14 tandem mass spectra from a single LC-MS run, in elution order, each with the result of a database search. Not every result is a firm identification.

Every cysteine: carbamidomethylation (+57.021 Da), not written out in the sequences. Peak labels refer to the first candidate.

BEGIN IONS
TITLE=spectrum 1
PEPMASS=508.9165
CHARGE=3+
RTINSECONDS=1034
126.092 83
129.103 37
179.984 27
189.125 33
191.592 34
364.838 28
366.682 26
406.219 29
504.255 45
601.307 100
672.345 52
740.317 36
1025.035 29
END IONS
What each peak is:
y5 504.255
y6 +P 601.307
y7 +A 672.345
b6 740.317
Peptide matches:
* NIHCNTIAPNAGSR (90%)
Protein match: Peroxisomal multifunctional enzyme type 2 (HSD17B4, P51659) | Order not shown by the fragments: N1-T6, N10-R14

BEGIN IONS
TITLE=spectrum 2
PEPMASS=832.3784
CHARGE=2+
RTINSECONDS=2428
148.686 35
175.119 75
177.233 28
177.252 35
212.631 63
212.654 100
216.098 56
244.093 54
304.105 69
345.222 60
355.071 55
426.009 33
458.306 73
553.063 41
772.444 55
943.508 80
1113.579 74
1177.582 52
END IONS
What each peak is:
y1 +R 175.119
y2 +K[Acetyl] 345.222
y3 +I 458.306
y5 +WQ 772.444
y7 +GN 943.508
y9 +SM[Oxidation] 1177.582
b2 +NE 244.093
y9-CH4SO 1113.579
a2 216.098
Peptide matches:
* NEDQSM[Oxidation]GNWQIK[Acetyl]R (99%)
Protein match: Prelamin-A/C (LMNA, P02545) | Order not shown by the fragments: N1-E2, D3-Q4, S5-M6, G7-N8, W9-Q10

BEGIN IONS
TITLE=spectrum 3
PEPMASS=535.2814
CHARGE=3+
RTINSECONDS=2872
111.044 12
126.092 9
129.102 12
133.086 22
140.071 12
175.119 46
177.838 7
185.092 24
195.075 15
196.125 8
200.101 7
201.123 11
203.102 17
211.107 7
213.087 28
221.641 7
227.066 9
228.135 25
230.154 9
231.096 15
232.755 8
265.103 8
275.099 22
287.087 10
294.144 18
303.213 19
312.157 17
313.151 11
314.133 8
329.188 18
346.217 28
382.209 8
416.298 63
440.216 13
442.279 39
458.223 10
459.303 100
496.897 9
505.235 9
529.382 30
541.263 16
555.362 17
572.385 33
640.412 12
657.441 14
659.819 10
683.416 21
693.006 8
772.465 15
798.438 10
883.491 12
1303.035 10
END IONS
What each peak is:
y1 +R 175.119
y2 +K[Carbamyl] 346.217
y3 +L 459.303
y3^2 230.154
y4 +I 572.385
b2 +ET 231.096
b4 +VQ 458.223
y3-NH3 442.279
y3-NH3^2 221.641
y4-NH3 555.362
y5-NH3 683.416
y6-NH3 798.438
b2-H2O 213.087
b3-H2O 312.157
b4-H2O 440.216
b5-H2O 541.263
a2 203.102
TV internal 201.123
VQ internal 228.135
Peptide matches:
* ETVQTTEDQILK[Carbamyl]R (90%)
Protein match: Vinculin (VCL, P18206) | Order not shown by the fragments: E1-T2, V3-Q4, T5-Q9

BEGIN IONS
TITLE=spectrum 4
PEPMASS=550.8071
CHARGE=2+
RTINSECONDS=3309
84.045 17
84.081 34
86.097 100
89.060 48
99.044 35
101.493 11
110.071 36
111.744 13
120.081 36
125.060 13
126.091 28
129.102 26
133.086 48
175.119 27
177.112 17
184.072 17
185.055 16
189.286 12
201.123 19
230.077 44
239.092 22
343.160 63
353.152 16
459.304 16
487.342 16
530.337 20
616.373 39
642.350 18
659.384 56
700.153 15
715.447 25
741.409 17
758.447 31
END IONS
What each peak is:
y1 +R 175.119
y3 +LK[Carbamyl] 459.304
y4 +A 530.337
y5 +E 659.384
y6 +V 758.447
b2 +ND 230.077
b3 +L 343.160
y5-NH3 642.350
immonium E-H2O 84.045
immonium L/I 86.097
Peptide matches:
* NDLVEALK[Carbamyl]R (90%)
Protein match: F-actin-capping protein subunit beta (CAPZB, P47756) | Order not shown by the fragments: N1-D2, L7-K8

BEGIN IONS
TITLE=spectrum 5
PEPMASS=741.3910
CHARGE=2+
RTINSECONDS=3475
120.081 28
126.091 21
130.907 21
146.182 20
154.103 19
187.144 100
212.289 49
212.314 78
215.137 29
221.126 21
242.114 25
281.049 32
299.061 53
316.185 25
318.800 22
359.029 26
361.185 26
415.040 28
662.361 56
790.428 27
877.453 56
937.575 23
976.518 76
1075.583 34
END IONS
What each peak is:
y5 662.361
y6 +Q 790.428
y7 +S 877.453
y8 +V 976.518
y9 +V 1075.583
b3-H2O 242.114
immonium F 120.081
Peptide matches:
* TGTFVVSQPLNYR (90%)
Protein match: 4-trimethylaminobutyraldehyde dehydrogenase (ALDH9A1, P49189) | Order not shown by the fragments: T1-F4, P9-R13

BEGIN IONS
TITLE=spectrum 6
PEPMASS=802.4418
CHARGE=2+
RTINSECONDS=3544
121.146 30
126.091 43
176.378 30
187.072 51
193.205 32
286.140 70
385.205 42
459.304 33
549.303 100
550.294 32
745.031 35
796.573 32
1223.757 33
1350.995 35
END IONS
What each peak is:
y5 549.303
b2 +EG 187.072
b3 +V 286.140
b4 +V 385.205
immonium K(ac)-NH3 126.091
Peptide matches:
* EGVVVEVATK[Acetyl]PAAYK picked at isotope +1 (65%)
* another sequence or form (35%)

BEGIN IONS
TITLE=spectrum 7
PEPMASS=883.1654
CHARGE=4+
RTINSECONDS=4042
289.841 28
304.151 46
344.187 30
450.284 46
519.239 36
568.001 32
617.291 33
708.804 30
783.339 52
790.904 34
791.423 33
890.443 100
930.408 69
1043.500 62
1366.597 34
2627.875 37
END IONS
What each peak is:
y3 +FRK 450.284
y7 890.443
b7 783.339
b8 +F 930.408
b9 +I 1043.500
b11 +YC 1366.597
Peptide matches:
* HISEGCVFIYCQVGEK[Acetyl]PYWKDPNNDFRK picked at isotope +1 (25%)
* HISEGCVFIYCQVGEKPYWK[Acetyl]DPNNDFRK picked at isotope +1 (20%)
* HISEGCVFIYCQ[Deamidated]VGEK[Acetyl]PYWKDPNNDFRK (10%)
* another sequence or form (45%)

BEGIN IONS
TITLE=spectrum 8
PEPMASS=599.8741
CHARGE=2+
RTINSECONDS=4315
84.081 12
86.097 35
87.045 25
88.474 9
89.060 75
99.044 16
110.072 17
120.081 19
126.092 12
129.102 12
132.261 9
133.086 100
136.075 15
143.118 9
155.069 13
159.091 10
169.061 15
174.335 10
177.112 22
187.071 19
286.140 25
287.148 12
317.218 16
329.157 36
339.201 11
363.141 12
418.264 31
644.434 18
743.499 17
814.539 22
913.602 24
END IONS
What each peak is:
y2 +K[Acetyl]K 317.218
y3 +T 418.264
y5 +LL 644.434
y6 +V 743.499
y7 +A 814.539
y8 +V 913.602
b2 +EG 187.071
b3 +V 286.140
y1-H2O 129.102
b2-H2O 169.061
immonium K-NH3 84.081
immonium L/I 86.097
immonium K(ac)-NH3 126.092
immonium K(ac) 143.118
Peptide matches:
* EGVVAVLLTK[Acetyl]K (98%)
Protein match: Fatty acid synthase (FASN, P49327) | Order not shown by the fragments: E1-G2, K10-K11

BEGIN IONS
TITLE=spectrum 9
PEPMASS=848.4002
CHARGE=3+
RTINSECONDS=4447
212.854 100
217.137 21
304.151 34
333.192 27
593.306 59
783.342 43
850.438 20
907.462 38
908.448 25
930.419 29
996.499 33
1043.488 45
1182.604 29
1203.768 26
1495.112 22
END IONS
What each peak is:
y2 +WK 333.192
y4 +PY 593.306
b7 783.342
b8 +F 930.419
b9 +I 1043.488
Peptide matches:
* HISEGCVFIYCQVGEK[Acetyl]PYWK picked at isotope +1 (85%)
* another sequence or form (15%)
Protein match: Thioredoxin domain-containing protein 17 (TXNDC17, Q9BRA2) | Order not shown by the fragments: H1-V7, Y10-K16, P17-Y18, W19-K20

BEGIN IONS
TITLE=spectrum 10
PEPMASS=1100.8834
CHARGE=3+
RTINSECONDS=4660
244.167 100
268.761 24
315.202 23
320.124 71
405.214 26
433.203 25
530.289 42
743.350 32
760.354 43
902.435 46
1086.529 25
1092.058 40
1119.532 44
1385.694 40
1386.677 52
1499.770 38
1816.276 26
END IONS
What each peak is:
y2 +PK 244.167
y3 +A 315.202
y5 +SQ 530.289
y13 1385.694
b3 +N[Deamidated]GF 320.124
b4 +I 433.203
b10 1119.532
a4 405.214
Peptide matches:
* N[Deamidated]GFIQSLKDDPSQSANVLGEAQKLNDSQAPK (60%)
* another sequence or form (40%)

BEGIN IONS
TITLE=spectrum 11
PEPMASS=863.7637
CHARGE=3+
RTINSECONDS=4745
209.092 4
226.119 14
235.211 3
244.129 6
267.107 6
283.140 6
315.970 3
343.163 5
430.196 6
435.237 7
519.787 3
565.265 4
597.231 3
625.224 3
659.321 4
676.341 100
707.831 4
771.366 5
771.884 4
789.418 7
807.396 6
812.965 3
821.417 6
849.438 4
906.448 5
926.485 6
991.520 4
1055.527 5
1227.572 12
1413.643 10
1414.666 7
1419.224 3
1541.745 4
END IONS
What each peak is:
y3 +PYR 435.237
y6 +PGS 676.341
y7 +I 789.418
y8 +H 926.485
y9 +E 1055.527
y11 +GD 1227.572
y12 +W 1413.643
b2 +DK 244.129
b4 +GE 430.196
b7 +YTL 807.396
b8 +V 906.448
y6-NH3 659.321
b2-H2O 226.119
b3-H2O 283.140
EH internal 267.107
Peptide matches:
* DKGEYTLVVK[Acetyl]WGDEHIPGSPYR picked at isotope +1 (98%)
Protein match: Filamin-A (FLNA, P21333) | Order not shown by the fragments: D1-K2, G3-E4, Y5-L7, V9-K10, G12-D13, P17-S19, P20-R22

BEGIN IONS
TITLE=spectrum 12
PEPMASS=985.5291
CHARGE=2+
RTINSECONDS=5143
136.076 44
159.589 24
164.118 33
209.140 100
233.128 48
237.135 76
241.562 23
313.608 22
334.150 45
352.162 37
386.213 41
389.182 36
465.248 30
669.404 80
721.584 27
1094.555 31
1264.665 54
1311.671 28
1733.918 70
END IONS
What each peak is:
y3 +PNR 386.213
y6 +LGL 669.404
y9 +YFD 1094.555
y10 +K[Acetyl] 1264.665
y14 1733.918
b2 +HV 237.135
b3 +D 352.162
b4 +I 465.248
b3-H2O 334.150
a2 209.140
immonium Y 136.076
Peptide matches:
* HVDIQLK[Acetyl]YFDLGLPNR (90%)
Protein match: Isocitrate dehydrogenase [NADP], mitochondrial (IDH2, P48735) | Order not shown by the fragments: H1-V2, Q5-L6, Y8-D10, L11-L13, P14-R16

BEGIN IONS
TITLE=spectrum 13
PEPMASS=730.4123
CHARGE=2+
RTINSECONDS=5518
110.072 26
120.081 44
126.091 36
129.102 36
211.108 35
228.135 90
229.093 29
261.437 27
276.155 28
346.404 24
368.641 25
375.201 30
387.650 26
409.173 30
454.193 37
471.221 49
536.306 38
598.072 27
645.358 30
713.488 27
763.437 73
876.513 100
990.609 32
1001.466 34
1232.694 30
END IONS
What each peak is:
y2 +EK 276.155
y4 +FL 536.306
y6 +AK[Formyl] 763.437
y7 +L 876.513
y10 +NEL 1232.694
b2 +LN 228.135
b4 +NE 471.221
y1-H2O 129.102
b2-NH3 211.108
b4-NH3 454.193
NN internal 229.093
AK[Formyl]F internal 375.201
immonium F 120.081
Peptide matches:
* LNNELLAK[Formyl]FLEK (90%)
Protein match: Alpha-1-antiproteinase (SERPINA1, P34955) | Order not shown by the fragments: L1-N2, N3-E4, A7-K8, F9-L10, E11-K12

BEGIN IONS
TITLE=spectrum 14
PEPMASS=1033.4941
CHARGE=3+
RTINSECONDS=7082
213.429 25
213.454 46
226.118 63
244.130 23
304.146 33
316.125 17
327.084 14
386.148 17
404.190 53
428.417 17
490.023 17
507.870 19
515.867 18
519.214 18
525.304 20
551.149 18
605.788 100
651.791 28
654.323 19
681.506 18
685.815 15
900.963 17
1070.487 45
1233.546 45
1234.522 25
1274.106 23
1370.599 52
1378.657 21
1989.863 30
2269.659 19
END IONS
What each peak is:
y3 +NDR 404.190
y4 +D 519.214
y8 1070.487
y9 +Y 1233.546
y10 +H 1370.599
y10^2 685.815
y22^2 1378.657
PIWEQ internal 654.323
Peptide matches:
* GDK[Acetyl]PIWEQIGSSFIQHYYQLFDNDR (85%)
* another sequence or form (15%)
Protein match: Nuclear transport factor 2 (NUTF2, P61970) | Order not shown by the fragments: G1-K3, P4-Q15, Y18-F21, N23-R25

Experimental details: Source organism: Homo sapiens. Sample details: strain: SGBS; material: differentiating adipocytes (cells); treatment: adipogenic differentiation; extract: acetyl-lysine immunoaffinity enriched peptides. The digesting enzyme was trypsin. Run on Q Exactive HF.